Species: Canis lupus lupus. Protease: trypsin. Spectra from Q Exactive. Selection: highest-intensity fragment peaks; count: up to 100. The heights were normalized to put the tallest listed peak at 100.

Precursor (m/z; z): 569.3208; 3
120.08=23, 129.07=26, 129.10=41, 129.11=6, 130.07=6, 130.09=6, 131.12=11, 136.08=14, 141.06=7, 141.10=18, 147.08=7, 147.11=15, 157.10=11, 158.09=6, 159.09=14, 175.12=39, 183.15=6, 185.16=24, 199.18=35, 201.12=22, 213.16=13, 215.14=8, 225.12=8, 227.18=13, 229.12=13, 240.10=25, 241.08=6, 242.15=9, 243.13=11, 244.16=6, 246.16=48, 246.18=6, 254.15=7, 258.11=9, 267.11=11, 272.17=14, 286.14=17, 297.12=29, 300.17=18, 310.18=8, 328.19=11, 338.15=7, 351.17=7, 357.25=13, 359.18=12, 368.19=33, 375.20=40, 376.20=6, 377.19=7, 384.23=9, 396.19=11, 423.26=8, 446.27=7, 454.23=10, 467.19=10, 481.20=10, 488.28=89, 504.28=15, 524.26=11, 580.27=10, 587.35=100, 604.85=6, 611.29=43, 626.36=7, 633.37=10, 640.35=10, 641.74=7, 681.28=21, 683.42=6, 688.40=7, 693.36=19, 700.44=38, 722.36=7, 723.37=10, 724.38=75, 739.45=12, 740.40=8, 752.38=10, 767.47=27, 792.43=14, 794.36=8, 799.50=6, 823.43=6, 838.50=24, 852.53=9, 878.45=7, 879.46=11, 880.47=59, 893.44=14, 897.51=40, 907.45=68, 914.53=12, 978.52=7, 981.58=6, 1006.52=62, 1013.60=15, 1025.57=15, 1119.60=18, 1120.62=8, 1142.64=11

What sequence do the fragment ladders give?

The precursor ion (m/z 569.3208, charge 3+) has a neutral mass of 1704.941 Da.

y series, read from the C-terminus, starting from water plus a proton (19.018):
y1 175.12: +156.10 = R
y2 246.16: +71.04 = A
y3 375.20: +129.04 = E
y4 488.28: +113.08 = L/I
y5 587.35: +99.07 = V
y6 700.44: +113.09 = L/I
y7 799.50: +99.06 = V
y8 914.53: +115.03 = D
y9 1013.60: +99.07 = V
y10 1142.64: +129.04 = E
MH+ exceeds the last y ion by 563.31, corresponding to an unread stretch

b fragments, read from the N-terminus, starting with one proton (1.007):
b2 227.18: +226.17 = a mass that would fit L/I + L/I
b? 693.36: +466.18 = an unread stretch
b? 792.43: +99.07 = V
b? 907.45: +115.02 = D
b? 1006.52: +99.07 = V
b? 1119.60: +113.08 = L/I

Joining the ladders at b 227.18 and y 1142.64: 337.14 = an unread stretch

That gives [gap 226.17][gap 337.14]EVDVLVLEAR; these steps do not settle the rest. L stands for leucine or isoleucine, which have the same mass.

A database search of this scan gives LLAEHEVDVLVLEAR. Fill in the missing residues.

LL accounts for the 226.17 gap (calc. 226.168).
AEH accounts for the 337.14 gap (calc. 337.139).
Peptide mass: 1704.941 Da (calculated).

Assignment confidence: 0.99
Annotated peaks:
- 175.12: y1+
- 246.16: y2+
- 375.20: y3+
- 488.28: y4+
- 587.35: y5+
- 700.44: y6+
- 799.50: y7+
- 914.53: y8+
- 1013.60: y9+
- 1142.64: y10+
- 640.35: y11++
- 740.40: y13++
- 227.18: b2+
- 693.36: b6+
- 792.43: b7+
- 907.45: b8+
- 454.23: b8++
- 1006.52: b9+
- 1119.60: b10+
- 158.09: y1-NH3+
- 897.51: y8-NH3+
- 199.18: a2+
- 879.46: a8+
- 978.52: a9+
- 328.19: int(DVL)
- 338.15: int(AEH)
- 467.19: int(AEHE)
- 481.20: int(HEVD)